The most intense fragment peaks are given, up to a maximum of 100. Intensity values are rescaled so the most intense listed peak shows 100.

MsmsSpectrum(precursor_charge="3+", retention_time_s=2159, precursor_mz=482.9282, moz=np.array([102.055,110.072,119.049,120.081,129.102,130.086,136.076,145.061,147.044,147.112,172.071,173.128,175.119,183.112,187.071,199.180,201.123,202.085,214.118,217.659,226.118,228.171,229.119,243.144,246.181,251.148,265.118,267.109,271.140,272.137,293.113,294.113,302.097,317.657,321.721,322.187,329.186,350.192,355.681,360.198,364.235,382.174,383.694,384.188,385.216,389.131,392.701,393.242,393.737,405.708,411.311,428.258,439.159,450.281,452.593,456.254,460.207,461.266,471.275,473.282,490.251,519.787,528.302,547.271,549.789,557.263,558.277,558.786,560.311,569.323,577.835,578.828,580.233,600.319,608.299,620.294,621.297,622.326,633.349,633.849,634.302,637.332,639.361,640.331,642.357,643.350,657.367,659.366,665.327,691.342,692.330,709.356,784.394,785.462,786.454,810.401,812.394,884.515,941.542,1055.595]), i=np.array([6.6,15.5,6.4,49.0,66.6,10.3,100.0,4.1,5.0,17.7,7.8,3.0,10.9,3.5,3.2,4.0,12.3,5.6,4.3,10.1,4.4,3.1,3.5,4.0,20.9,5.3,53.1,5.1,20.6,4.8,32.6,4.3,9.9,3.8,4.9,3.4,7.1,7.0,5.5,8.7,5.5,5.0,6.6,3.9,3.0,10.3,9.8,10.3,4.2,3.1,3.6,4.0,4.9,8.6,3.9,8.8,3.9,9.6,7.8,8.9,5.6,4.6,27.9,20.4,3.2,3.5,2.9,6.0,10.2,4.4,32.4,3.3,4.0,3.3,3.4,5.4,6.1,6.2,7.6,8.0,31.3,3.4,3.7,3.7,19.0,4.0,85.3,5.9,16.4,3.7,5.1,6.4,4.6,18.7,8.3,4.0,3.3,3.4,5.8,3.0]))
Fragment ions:
m/z 175.12: y1
m/z 360.20: y3
m/z 473.28: y4
m/z 560.31: y5
m/z 657.37: y6
m/z 329.19: y6++
m/z 785.46: y7
m/z 941.54: y9
m/z 471.28: y9++
m/z 1055.60: y10
m/z 528.30: y10++
m/z 577.84: y11++
m/z 642.36: y12++
m/z 293.11: b2
m/z 456.25: y4-NH3
m/z 639.36: y6-H2O
m/z 519.79: y10-NH3++
m/z 569.32: y11-NH3++
m/z 633.35: y12-H2O++
m/z 633.85: y12-NH3++
m/z 265.12: a2
m/z 172.07: internal NG
m/z 173.13: internal SI-CO
m/z 183.11: internal SI-H2O
m/z 201.12: internal SI
m/z 214.12: internal VN
m/z 228.17: internal VK
m/z 229.12: internal EV
m/z 271.14: internal VNG
m/z 102.06: imm(E)
m/z 136.08: imm(Y)
Ranking: {"YEVNGVKPSIGQR": "99%"}
PTMs: none
Chemical formula: C63H103N19O20
Theoretical neutral mass: 1445.7627 Da
Error: +0.1 ppm
Cleavages seen: 10 of 12
Protein's organism: Mus musculus
Observed mass: 1445.763 Da
Order taken from the database: G5-V6, G11-Q12

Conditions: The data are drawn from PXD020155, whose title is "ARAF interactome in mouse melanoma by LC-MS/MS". The sample under study is from Mus musculus. Sample details: strain: NRAS-mutated mouse melanoma cells; material: cultured melanoma cells; medium: HAM F-12 with 10% fetal bovine serum; extract: anti-ARAF immunoprecipitation, on-bead tryptic digest. Proteolysis: trypsin. Acquisition: HCD on Q Exactive HF-X.